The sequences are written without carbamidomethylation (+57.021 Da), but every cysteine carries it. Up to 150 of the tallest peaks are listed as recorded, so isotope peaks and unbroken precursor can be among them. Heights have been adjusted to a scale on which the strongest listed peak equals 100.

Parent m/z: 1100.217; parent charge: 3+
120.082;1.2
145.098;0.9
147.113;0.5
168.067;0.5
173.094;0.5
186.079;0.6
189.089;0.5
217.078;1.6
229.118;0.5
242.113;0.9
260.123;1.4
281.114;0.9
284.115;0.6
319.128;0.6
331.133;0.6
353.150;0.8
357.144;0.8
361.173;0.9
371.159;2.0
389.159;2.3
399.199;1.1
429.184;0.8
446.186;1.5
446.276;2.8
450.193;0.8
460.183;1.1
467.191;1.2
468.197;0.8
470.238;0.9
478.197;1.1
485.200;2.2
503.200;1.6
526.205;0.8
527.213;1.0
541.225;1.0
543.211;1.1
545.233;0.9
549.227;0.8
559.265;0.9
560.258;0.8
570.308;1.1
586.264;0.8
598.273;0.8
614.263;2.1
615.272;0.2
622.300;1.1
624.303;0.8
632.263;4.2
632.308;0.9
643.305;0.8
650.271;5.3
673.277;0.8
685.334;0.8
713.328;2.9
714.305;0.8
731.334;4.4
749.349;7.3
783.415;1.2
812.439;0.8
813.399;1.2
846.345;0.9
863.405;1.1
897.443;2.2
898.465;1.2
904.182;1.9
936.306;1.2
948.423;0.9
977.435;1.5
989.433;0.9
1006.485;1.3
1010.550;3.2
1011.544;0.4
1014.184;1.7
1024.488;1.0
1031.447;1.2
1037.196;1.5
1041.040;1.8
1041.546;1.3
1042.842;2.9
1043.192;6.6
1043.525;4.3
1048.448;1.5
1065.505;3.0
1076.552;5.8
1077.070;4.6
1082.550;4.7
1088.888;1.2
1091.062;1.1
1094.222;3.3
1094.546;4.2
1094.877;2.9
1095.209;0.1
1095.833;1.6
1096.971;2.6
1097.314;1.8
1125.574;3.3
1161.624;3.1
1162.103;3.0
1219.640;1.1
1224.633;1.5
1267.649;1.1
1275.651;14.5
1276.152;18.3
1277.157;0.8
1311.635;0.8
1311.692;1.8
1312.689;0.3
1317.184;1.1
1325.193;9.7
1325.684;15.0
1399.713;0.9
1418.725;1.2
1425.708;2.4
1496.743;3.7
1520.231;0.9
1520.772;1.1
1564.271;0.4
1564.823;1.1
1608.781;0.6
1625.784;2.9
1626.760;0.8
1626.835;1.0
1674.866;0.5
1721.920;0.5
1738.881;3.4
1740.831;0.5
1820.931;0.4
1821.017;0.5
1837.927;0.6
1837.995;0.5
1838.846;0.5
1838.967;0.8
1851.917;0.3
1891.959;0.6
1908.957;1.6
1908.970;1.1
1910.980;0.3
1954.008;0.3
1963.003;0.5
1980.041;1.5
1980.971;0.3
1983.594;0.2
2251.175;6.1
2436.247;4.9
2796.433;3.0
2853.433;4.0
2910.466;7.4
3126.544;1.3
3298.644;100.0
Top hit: TASEGGFVNNAVATAAVLEANSVDINGRPYYK [firm, 99%]
Share of listed intensity explained: 71% | Bonds covered: 26 of 31 | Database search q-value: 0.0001
Marked peaks:
147.113 y1
783.415 y6
897.443 y7
1010.550 y8
1125.574 y9
1224.633 y10
1311.692 y11
1425.708 y12
1496.743 y13
1625.784 y14
813.399 y14 2+
1738.881 y15
1837.927 y16
1908.970 y17
1980.041 y18
1041.040 y19 2+
1076.552 y20 2+
2251.175 y21
1161.624 y22 2+
2436.247 y23
1275.651 y24 2+
1325.193 y25 2+
2796.433 y26
2853.433 y27
2910.466 y28
1520.231 y29 2+
3126.544 y30
173.094 b2
260.123 b3
389.159 b4
446.186 b5
503.200 b6
650.271 b7
749.349 b8
863.405 b9
977.435 b10
1048.448 b11
1608.781 y14-NH3
1820.931 y16-NH3
1891.959 y17-NH3
1963.003 y18-NH3
1418.725 y27-NH3 2+
242.113 b3-H2O
371.159 b4-H2O
485.200 b6-H2O
632.263 b7-H2O
731.334 b8-H2O
1031.447 b11-NH3
145.098 a2
361.173 a4
1094.222 precursor-H2O 3+
3298.644 precursor
229.118 int. DI
399.199 int. VNNA
120.082 F immonium
1041.546 y19 2+ isotope
1276.152 y24 2+ isotope
1312.689 y11 isotope
1325.684 y25 2+ isotope

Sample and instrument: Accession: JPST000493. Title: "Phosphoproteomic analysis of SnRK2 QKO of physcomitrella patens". Proteins were subjected to digestion with trypsin. These spectra were measured on TripleTOF 5600.